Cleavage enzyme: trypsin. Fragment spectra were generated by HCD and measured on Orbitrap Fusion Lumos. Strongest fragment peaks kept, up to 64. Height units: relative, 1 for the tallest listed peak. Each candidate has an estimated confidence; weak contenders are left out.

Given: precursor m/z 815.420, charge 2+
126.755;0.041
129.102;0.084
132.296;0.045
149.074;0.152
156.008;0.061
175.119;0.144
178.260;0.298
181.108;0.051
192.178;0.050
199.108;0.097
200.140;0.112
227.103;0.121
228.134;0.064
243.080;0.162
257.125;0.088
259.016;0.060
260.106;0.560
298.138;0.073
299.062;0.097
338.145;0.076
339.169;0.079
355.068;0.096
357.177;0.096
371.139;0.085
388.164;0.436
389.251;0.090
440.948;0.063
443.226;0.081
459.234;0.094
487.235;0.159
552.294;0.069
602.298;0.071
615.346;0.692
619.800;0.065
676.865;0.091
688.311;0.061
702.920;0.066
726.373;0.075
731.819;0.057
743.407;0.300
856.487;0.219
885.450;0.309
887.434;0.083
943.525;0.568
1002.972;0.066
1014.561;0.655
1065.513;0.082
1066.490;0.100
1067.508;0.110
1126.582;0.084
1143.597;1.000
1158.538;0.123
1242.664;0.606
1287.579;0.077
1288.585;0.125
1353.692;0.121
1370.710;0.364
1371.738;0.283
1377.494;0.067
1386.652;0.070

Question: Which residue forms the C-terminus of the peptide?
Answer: Arginine (R)

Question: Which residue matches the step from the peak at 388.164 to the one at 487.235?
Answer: A difference of 99.071 is observed; it matches valine (V), residue mass 99.068.

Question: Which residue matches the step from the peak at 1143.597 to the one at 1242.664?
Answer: A difference of 99.067 is observed; it matches valine (V), residue mass 99.068.

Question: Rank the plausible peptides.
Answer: MQQVEASLQPETLR, probability 99%

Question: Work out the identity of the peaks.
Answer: y1 (175.12) | y3 (389.25) | y5 (615.35) | y6 (743.41) | y7 (856.49) | y8 (943.53) | y9 (1014.56) | y10 (1143.60) | y11 (1242.66) | y12 (1370.71) | b2 (260.11) | b3 (388.16) | b4 (487.24) | b8 (887.43) | y6-NH3 (726.37) | y10-NH3 (1126.58) | y12-NH3 (1353.69) | y12-H2O^2+ (676.87) | b2-NH3 (243.08) | b3-NH3 (371.14) | PE-CO internal (199.11) | QV-CO internal (200.14) | PE internal (227.10) | QV internal (228.13) | QQ internal (257.13) | QVE-H2O internal (339.17) | QVE internal (357.18)

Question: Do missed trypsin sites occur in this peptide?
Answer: Missed sites: 0.

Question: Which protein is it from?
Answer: Serine protease inhibitor A3C (Serpina3c, P29621), residues 282 to 295; the same sequence is also encoded elsewhere (other genes: 6).